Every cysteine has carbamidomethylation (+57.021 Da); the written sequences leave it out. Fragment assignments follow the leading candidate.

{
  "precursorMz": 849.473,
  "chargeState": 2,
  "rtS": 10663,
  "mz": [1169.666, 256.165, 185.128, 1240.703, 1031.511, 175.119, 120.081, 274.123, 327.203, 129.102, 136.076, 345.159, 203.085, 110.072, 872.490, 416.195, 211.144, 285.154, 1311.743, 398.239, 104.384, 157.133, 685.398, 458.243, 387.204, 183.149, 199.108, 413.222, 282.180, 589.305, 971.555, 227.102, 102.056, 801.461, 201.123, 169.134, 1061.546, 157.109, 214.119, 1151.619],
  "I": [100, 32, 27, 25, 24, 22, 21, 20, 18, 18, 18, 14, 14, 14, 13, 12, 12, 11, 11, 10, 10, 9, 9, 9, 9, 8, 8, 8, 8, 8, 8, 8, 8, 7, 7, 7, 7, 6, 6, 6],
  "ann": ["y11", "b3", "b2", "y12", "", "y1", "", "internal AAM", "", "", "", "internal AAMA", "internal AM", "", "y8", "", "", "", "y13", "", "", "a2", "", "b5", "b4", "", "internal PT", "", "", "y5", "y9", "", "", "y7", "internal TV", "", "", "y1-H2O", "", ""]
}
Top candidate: LAAMAAPTVALVTNAQR
Confidence in the match: near certain
Modified residues: none; Elemental formula: C73H128N22O22S; Backbone bonds with an ion: 10 of 16; Protein: Multifunctional fusion protein (murE, A0ABR4R9Y4); Location: 657-673; Species: Bordetella bronchiseptica; Measured neutral mass: 1696.931 Da; Order taken from the database: L1-A2, P7-T8, L11-V12, T13-Q16

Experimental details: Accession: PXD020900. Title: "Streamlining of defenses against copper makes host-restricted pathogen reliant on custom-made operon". Derived from Bordetella bronchiseptica. Recorded for this sample: material: cells; medium: Stainer-Scholte medium. Proteolysis: trypsin. Measurements were performed with Q Exactive as the instrument.